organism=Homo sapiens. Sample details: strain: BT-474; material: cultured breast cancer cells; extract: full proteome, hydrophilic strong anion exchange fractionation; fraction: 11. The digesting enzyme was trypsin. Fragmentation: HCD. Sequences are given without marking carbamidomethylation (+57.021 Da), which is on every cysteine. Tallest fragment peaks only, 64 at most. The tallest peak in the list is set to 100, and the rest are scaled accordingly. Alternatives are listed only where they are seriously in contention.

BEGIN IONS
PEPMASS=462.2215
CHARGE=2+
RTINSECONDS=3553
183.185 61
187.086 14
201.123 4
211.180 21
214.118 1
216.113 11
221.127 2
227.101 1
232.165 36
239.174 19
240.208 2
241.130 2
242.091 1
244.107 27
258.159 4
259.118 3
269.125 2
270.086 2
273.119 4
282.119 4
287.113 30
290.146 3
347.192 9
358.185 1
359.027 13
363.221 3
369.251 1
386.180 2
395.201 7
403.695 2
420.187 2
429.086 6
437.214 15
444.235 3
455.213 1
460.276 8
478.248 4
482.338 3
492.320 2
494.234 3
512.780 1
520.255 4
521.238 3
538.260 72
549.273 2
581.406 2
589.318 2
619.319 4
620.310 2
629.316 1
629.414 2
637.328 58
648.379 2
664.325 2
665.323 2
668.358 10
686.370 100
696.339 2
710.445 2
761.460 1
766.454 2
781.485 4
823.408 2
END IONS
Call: [Carbamyl]-GWVTFDR
Match confidence: 99%
Molecular formula: C42H58N12O12
Precursor mass error: -1.4 ppm
Taxon: Homo sapiens
Precursor neutral mass: 922.428 Da
Order not shown by the fragments: D6-R7
Fragment assignments: 538.260: y4, 637.328: y5, 287.113: b2, 437.214: y3, 619.319: y5-H2O, 520.255: y4-H2O, 273.119: y2-NH3, 290.146: y2, 259.118: a2, 521.238: y4-NH3, 386.180: b3, 403.695: y6-NH3^2, 420.187: y3-NH3, 823.408: y6, 358.185: a3